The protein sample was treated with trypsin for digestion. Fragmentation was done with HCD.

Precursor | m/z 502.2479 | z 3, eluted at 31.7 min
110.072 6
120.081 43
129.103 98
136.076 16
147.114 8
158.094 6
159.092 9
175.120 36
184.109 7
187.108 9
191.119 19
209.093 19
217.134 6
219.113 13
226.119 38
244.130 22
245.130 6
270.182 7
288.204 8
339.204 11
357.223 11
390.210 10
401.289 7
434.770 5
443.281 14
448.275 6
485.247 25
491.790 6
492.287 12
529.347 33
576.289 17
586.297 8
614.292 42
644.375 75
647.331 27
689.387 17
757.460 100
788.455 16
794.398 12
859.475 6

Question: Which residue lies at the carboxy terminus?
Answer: Arginine [R].

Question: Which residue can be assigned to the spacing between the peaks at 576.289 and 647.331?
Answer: Delta = 71.042; match: alanine (A) (residue mass 71.037).

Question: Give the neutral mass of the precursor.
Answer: Applying (m/z − 1.00728) × 3 yields 1503.722 Da.

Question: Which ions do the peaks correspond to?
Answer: F immonium (120.081), y1-NH3 (158.094), W immonium (159.092), y1 (175.120), y3 (390.210), b5 (485.247), y4 (576.289), a6 (586.297), b6 (614.292), y5 (647.331), y6 (794.398)

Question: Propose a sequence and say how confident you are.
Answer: RGGVDEPFAWQSR
Confidence: firm, 99%

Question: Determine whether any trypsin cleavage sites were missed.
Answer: The chain stayed uncut after R1, which makes 1.

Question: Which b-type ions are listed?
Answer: b5 and b6.